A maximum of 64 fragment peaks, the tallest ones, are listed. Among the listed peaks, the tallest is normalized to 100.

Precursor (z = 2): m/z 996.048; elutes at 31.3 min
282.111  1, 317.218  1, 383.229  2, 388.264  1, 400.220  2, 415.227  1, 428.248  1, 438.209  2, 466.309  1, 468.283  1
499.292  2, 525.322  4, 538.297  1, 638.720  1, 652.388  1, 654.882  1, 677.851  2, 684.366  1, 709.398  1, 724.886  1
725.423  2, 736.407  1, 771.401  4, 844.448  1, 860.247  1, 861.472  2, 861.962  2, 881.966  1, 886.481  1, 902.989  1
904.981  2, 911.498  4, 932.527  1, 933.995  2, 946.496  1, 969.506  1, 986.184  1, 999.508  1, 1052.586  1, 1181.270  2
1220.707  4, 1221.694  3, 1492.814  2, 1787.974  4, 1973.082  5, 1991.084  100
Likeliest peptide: VAVTGAGQSPALDVTVHAIGK (0.99)
Modifications: none
Monoisotopic mass: 1990.0847 Da
Share of listed intensity explained: 16%
Species: Escherichia coli
Observed mass: 1990.081 Da
Peaks accounted for:
282.111  1 [?], 317.218  1 [y3], 383.229  2 [?], 388.264  1 [?], 400.220  2 [?], 415.227  1 [?], 428.248  1 [b5], 438.209  2 [?], 466.309  1 [?], 468.283  1 [?]
499.292  2 [b6], 525.322  4 [y5], 538.297  1 [b7-H2O], 638.720  1 [?], 652.388  1 [?], 654.882  1 [?], 677.851  2 [?], 684.366  1 [b8], 709.398  1 [y14-H2O^2+], 724.886  1 [?]
725.423  2 [y7], 736.407  1 [?], 771.401  4 [b9], 844.448  1 [?], 860.247  1 [?], 861.472  2 [y18^2+], 861.962  2 [?], 881.966  1 [?], 886.481  1 [?], 902.989  1 [?]
904.981  2 [?], 911.498  4 [?], 932.527  1 [?], 933.995  2 [?], 946.496  1 [?], 969.506  1 [?], 986.184  1 [?], 999.508  1 [?], 1052.586  1 [b12], 1181.270  2 [?]
1220.707  4 [y12], 1221.694  3 [?], 1492.814  2 [y15], 1787.974  4 [b19], 1973.082  5 [?], 1991.084  100 [?]

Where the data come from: Species in the dataset: Saccharomyces cerevisiae and Escherichia coli str. K-12 substr. W3110. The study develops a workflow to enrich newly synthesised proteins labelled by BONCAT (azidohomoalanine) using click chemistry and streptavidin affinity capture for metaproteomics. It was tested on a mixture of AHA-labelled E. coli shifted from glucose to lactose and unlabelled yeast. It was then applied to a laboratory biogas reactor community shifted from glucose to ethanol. Experimental condition: extract: newly synthesised protein eluate (amino acid-blocked streptavidin beads). The sample was digested using trypsin. Instrument used: Bruker Daltonics timsTOF series.